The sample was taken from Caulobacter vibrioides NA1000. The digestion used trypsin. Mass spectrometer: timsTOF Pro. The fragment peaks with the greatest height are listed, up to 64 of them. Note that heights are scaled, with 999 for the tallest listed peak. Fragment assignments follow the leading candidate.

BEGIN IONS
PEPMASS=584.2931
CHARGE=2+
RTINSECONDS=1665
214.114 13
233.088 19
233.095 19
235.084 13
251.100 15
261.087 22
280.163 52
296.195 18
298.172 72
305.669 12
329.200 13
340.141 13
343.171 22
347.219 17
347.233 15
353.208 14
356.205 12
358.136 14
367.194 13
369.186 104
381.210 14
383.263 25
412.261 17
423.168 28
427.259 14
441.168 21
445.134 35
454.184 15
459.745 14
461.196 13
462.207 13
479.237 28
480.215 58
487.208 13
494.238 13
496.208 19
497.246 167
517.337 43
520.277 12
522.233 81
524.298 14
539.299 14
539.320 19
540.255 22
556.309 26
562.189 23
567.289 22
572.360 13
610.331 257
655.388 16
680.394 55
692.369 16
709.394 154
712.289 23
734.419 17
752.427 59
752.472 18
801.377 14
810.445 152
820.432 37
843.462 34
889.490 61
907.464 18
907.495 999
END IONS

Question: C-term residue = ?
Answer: Residue: histidine (H).

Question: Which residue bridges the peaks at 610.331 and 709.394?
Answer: gap=99.063; residue=valine (V); residue mass=99.068

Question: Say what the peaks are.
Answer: a_2 (233.10), b_2 (261.09), y_6++ (305.67), b_3 (358.14), y_4 (369.19), y_5-NH3 (480.22), y_5 (497.25), int PTVIQ (539.32), b_5-H2O (540.26), y_6 (610.33), y_7-NH3 (692.37), y_7 (709.39), y_8 (810.45), y_9-H2O (889.49), y_9 (907.50)

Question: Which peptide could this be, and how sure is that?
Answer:
- EMPTVIQGGVH (99%)

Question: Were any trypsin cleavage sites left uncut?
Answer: No.

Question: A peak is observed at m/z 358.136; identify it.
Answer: m/z 358.136 is identified as b_3, representing the first 3 residues (EMP), charge 1+.